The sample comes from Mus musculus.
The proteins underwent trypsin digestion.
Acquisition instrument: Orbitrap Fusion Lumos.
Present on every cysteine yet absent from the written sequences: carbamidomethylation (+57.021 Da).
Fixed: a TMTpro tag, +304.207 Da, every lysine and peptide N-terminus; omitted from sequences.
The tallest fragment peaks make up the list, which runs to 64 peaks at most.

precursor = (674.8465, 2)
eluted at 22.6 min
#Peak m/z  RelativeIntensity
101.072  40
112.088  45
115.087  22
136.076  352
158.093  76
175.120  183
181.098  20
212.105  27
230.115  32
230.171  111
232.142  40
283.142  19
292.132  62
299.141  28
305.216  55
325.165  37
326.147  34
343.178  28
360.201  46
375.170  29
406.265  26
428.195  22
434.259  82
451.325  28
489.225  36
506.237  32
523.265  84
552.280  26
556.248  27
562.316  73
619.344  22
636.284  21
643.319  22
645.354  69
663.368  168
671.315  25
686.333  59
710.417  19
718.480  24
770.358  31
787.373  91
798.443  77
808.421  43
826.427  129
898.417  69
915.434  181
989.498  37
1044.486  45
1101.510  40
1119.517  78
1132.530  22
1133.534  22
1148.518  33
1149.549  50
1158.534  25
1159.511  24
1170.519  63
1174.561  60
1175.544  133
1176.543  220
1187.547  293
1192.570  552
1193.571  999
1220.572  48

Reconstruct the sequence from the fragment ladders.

Precursor: m/z 674.8465; charge: 2+; neutral mass: 1347.678 Da.

y ions in order from the C-terminus, measured from water plus a proton (19.018):
y1 175.120: +156.102 = R
y2 232.142: +57.022 = G
y3 360.201: +128.059 = Q
y4 523.265: +163.064 = Y
y5 686.333: +163.068 = Y
y6 787.373: +101.040 = T
y7 915.434: +128.061 = Q
Difference between MH+ and the last y ion: 433.25 = E with the terminal +304.21

b ladder as read from the N-terminus, with a proton (1.007) as the base:
b1 434.259: +433.252 = E with the terminal +304.21
b2 562.316: +128.057 = Q
b3 663.368: +101.052 = T
b4 826.427: +163.059 = Y
b5 989.498: +163.071 = Y
b7 1174.561: +185.063 = a gap, perhaps A + N, or G + Q
Spacing between the final b ion and MH+ minus water: 156.11 = R

Matched peptide: EQTYYQGR. Calculated mass: 1347.674 Da.

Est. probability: 0.99
Interpreted peaks: 101.072 immonium Q; 112.088 immonium R-NH3; 136.076 immonium Y; 158.093 y1-NH3; 175.120 y1; 232.142 y2; 305.216 tag ion; 343.178 y3-NH3; 360.201 y3; 406.265 a1; 434.259 b1; 506.237 y4-NH3; 523.265 y4; 562.316 b2; 645.354 b3-H2O; 663.368 b3; 686.333 y5; 770.358 y6-NH3; 787.373 y6; 808.421 b4-H2O; 826.427 b4; 898.417 y7-NH3; 915.434 y7; 989.498 b5; 1174.561 b7